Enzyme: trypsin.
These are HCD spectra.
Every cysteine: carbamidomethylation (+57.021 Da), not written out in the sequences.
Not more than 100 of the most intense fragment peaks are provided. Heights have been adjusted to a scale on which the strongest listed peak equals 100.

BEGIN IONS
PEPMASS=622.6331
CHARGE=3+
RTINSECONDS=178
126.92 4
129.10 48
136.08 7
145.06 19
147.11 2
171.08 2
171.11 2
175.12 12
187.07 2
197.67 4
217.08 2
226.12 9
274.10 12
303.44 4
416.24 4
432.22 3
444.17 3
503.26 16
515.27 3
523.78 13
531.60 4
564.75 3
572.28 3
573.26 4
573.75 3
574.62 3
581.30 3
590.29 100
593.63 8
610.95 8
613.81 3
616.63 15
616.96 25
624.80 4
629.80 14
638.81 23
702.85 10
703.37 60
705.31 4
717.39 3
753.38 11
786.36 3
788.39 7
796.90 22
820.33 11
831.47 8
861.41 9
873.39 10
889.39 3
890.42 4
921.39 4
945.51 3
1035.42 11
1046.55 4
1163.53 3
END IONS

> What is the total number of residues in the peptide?
Peptide length = 17 residues.

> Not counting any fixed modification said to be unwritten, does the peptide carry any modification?
None.

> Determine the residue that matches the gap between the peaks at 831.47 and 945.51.
The gap equals 114.04 and corresponds to asparagine (N), which has a residue mass of 114.04.

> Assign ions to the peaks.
{"b2": 145.06, "y1": 175.12, "int GE": 187.07, "int ES": 217.08, "b3": 274.10, "y7++": 416.24, "y3": 432.22, "b5-H2O": 444.17, "y4": 503.26, "y9-NH3++": 515.27, "y9++": 523.78, "y14+++": 531.60, "y5-H2O": 572.28, "b6-NH3": 573.26, "b11-NH3++": 573.75, "y15+++": 574.62, "y10++": 581.30, "b6": 590.29, "y16+++": 593.63, "parent-H2O+++": 616.63, "parent-NH3+++": 616.96, "b12-H2O++": 629.80, "b12++": 638.81, "y12++": 702.85, "y6": 703.37, "b7": 705.31, "y13++": 753.38, "y14-NH3++": 788.39, "y14++": 796.90, "b8": 820.33, "y7": 831.47, "y15++": 861.41, "b9": 921.39, "y8": 945.51, "b10": 1035.42, "y9": 1046.55, "b11": 1163.53}

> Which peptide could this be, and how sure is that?
#1 SGESTKDDTNKLSAQER - 99%